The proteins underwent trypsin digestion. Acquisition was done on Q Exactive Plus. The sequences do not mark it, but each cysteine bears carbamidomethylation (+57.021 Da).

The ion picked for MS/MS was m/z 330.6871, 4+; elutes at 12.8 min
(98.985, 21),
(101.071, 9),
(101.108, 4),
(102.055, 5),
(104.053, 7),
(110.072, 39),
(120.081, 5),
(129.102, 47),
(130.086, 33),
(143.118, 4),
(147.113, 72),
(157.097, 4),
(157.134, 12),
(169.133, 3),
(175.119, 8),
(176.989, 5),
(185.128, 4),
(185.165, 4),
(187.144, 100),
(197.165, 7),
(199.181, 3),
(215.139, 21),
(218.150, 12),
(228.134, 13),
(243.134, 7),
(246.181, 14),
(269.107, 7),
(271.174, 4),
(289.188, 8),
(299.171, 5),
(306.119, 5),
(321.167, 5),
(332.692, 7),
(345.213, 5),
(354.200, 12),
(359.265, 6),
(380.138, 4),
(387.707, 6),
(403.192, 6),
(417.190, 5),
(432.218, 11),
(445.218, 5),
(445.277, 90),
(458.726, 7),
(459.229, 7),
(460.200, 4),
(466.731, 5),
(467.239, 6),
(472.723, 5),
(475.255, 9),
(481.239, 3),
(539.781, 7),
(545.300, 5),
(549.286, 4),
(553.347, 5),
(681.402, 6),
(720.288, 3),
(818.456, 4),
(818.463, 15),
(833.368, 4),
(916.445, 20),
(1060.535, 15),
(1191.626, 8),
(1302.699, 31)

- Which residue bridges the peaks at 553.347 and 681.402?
  The residue mass of glutamine (Q) is 128.059, which matches the gap of 128.055.

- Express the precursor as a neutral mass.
  It is 1318.719 Da, since (m/z − 1.00728) × 4 gives that value.

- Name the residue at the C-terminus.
  K (lysine).

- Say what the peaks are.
  147.11 y1; 129.10 y1-H2O; 110.07 immonium H; 130.09 y1-NH3; 1060.54 y9-H2O; 818.46 y7; 246.18 y2; 354.20 b3-NH3; 475.26 y8^2+; 101.07 immonium Q; 1191.63 y10; 539.78 y9^2+; 104.05 immonium M; 332.69 y6-NH3^2+; 681.40 y6; 359.27 y3; 102.06 immonium E; 472.72 b8-NH3^2+; 553.35 y5; 101.11 a1; 481.24 b8^2+

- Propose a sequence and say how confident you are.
  KLEMHQGHLVK
Estimated confidence: 99%
Runners-up: none close

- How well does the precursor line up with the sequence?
  theoretical_mz=330.6868; error=+1.0 ppm.

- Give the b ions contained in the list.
  b8.